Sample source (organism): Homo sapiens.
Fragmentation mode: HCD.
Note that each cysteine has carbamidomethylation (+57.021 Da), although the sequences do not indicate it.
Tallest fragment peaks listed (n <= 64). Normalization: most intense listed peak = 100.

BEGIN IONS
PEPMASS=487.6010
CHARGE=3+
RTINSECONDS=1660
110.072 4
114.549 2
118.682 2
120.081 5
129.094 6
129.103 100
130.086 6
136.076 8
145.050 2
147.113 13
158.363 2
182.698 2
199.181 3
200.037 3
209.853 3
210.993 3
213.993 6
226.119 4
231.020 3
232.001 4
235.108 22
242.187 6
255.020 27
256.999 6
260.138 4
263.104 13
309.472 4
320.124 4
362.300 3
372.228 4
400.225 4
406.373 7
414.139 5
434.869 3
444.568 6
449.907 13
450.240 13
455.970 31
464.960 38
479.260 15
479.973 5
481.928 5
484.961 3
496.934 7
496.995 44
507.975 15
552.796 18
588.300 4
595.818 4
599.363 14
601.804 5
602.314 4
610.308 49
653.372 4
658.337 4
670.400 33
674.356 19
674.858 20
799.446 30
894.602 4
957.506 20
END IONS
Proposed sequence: LKDFGTEAARPQK (prob. 0.99)
PTMs: none
Monoisotopic mass: 1459.7783 Da
Error: +1.9 ppm
Intensity explained: 55%
Cleavages seen: 9 of 12
Protein: Sclerostin (SOST, Q9BQB4)
Protein's organism: Homo sapiens
Explained peaks:
mz,ion
147.113,y1
372.228,y3
599.363,y5
670.400,y6
799.446,y7
400.225,y7^2
957.506,y9
479.260,y9^2
552.796,y10^2
610.308,y11^2
674.356,y12^2
449.907,y12^3
242.187,b2
129.103,y1-18
130.086,y1-17
653.372,y6-17
481.928,p-17^3
320.124,int DFG
120.081,imm. F
450.240,y12^3 13C
674.858,y12^2 13C